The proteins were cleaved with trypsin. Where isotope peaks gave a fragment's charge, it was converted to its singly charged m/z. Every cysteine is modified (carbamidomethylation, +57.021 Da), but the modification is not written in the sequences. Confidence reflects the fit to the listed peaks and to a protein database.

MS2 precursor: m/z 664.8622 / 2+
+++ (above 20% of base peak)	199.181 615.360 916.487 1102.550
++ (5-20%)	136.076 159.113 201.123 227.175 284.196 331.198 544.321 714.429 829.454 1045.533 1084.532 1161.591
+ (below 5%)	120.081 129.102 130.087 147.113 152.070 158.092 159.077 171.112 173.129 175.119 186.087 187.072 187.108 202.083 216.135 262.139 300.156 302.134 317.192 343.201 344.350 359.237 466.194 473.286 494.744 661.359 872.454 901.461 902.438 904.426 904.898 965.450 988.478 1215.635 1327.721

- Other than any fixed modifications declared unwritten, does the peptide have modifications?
  No modification to report.

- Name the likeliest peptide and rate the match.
  LLGESDVAANALR (prob. 99%)

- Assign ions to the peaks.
  158.092,y1-NH3
159.077,int(GE-CO)
171.112,int(LG)
175.119,y1
186.087,int(AN)
187.072,int(GE)
199.181,a2
227.175,b2
284.196,b3
300.156,int(LGE)
302.134,int(SDV)
359.237,y3
473.286,y4
544.321,y5
615.360,y6
714.429,y7
829.454,y8
916.487,y9
1045.533,y10
1084.532,y11-H2O
1102.550,y11
1215.635,y12

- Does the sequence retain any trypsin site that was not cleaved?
  No missed cleavages.